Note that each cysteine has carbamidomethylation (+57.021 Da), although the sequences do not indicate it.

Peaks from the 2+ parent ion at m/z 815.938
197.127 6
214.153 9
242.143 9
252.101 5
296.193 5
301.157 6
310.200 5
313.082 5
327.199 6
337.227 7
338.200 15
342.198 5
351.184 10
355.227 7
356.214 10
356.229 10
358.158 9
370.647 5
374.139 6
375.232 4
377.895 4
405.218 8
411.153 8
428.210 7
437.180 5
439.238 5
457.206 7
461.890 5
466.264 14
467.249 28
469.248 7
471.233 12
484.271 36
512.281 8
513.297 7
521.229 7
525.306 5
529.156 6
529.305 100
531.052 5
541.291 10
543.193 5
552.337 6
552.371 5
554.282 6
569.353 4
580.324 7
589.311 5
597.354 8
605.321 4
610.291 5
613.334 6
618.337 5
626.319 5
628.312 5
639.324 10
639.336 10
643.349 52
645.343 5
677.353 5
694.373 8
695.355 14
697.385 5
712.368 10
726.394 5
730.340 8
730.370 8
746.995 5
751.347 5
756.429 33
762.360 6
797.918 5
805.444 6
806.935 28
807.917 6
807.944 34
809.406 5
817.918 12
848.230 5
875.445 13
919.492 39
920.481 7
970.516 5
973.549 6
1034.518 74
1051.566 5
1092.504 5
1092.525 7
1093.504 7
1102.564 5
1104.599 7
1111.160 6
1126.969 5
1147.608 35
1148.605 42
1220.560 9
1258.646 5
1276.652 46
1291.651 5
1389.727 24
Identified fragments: {"a2": 214.153, "b3-H2O": 337.227, "b3-NH3": 338.200, "b3": 355.227, "internal LIE": 356.214, "internal ELD": 358.158, "y3": 375.232, "b4-H2O": 466.264, "b4-NH3": 467.249, "b4": 484.271, "y5-NH3": 512.281, "y5": 529.305, "b5-NH3": 580.324, "b5": 597.354, "y6-NH3": 626.319, "y6": 643.349, "b6-H2O": 694.373, "b6-NH3": 695.355, "y7": 756.429, "precursor-H2O++": 806.935, "b7": 875.445, "y8": 919.492, "b8-H2O": 970.516, "y9": 1034.518, "b9": 1102.564, "y10": 1147.608, "y10 13C": 1148.605, "y11-H2O": 1258.646, "y11": 1276.652, "y12": 1389.727}
Possible sequences:
1) QLIELDYLNPGSIR, probability 99%
Elemental formula: C73H119N19O23
Backbone bonds with an ion: 9 of 13

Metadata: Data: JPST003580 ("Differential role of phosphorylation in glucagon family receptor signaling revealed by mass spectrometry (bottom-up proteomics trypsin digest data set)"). The sample was taken from Homo sapiens. Sample conditions: strain: FreeStyle 293-F; material: cells; treatment: vehicle (DMSO); time: 10 min. Enzymatic digestion was performed using trypsin.